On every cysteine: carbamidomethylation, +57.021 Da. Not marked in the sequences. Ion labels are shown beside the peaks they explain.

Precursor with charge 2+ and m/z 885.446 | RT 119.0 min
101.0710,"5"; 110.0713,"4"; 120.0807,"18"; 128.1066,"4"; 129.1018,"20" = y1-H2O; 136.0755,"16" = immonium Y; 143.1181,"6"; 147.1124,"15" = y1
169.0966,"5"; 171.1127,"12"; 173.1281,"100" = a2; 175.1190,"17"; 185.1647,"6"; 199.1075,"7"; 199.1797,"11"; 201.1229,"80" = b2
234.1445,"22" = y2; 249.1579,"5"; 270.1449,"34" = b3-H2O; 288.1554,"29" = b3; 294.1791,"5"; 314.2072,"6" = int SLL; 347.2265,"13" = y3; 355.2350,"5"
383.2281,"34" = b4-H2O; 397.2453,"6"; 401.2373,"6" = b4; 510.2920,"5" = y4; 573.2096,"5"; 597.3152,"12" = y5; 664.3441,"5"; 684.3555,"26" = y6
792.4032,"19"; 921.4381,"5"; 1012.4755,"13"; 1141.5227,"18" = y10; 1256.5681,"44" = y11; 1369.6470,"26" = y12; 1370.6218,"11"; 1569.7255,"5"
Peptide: TVSLLDEN(deam)NVSSYLSK - 55% or TVSLLDENN(deam)VSSYLSK - 45%
Organism: Homo sapiens
Precursor neutral mass: 1768.877 Da

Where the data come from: This one is from Homo sapiens. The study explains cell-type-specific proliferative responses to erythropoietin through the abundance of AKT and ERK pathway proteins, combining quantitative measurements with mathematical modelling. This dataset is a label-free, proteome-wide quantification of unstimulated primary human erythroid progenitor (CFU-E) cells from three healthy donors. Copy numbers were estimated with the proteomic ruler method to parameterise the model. The sample: strain: primary erythroid progenitor (CFU-E) cells; material: whole cell lysate; clinical group: healthy donor; treatment: unstimulated, growth factor deprived; method: label-free LC-MS/MS, Q Exactive. Proteins were subjected to digestion with trypsin. Fragmentation = HCD.